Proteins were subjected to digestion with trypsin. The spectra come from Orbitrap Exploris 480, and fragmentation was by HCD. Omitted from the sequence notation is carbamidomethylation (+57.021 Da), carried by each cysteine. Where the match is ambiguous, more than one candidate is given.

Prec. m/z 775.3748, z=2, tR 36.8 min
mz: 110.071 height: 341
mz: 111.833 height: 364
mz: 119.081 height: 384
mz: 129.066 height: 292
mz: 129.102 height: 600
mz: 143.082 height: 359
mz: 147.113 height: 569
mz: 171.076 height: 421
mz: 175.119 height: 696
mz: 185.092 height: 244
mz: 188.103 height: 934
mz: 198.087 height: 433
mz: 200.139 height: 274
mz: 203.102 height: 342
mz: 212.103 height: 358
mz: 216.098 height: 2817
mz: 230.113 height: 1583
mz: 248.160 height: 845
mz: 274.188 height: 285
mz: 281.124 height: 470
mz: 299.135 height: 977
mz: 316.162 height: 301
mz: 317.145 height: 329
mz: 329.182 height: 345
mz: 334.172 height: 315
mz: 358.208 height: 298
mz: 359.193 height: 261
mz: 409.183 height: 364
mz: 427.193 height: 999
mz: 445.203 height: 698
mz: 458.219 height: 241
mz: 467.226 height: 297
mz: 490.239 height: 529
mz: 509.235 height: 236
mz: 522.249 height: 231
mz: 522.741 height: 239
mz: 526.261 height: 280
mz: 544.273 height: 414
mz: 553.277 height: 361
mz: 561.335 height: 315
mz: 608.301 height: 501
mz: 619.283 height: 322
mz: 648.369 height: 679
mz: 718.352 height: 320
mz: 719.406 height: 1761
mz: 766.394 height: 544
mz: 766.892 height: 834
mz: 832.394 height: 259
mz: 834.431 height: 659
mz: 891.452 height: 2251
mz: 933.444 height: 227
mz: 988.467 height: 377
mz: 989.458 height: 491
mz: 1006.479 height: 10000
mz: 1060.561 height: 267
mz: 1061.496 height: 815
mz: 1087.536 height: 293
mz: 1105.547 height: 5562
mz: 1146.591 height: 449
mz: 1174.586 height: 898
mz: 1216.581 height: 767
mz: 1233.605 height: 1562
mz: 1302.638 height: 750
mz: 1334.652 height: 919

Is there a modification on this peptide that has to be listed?
Yes. Modification list: deamidation on N6.

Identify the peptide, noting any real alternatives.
{"NTTQVN(deam)GDASSSIVR": 0.99}

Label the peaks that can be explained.
175.119 → y1
274.188 → y2
561.335 → y5
648.369 → y6
719.406 → y7
834.431 → y8
891.452 → y9
1006.479 → y10
1105.547 → y11
553.277 → y11(2+)
1233.605 → y12
1334.652 → y13
718.352 → y14(2+)
216.098 → b2
317.145 → b3
445.203 → b4
544.273 → b5
988.467 → y10-18
989.458 → y10-17
1087.536 → y11-18
1216.581 → y12-17
608.301 → y12-18(2+)
198.087 → b2-18
299.135 → b3-18
427.193 → b4-18
526.261 → b5-18
188.103 → a2
185.092 → TT-18 internal
203.102 → TT internal
212.103 → TQ-18 internal
230.113 → TQ internal
329.182 → TQV internal

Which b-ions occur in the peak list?
b2, b3, b4 and b5.

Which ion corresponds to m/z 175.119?
m/z 175.119 corresponds to y1, i.e. the last residue (R), charge 1+.

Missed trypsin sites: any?
The peptide contains none.

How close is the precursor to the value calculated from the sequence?
Calc. m/z 775.3763, error -1.9 ppm.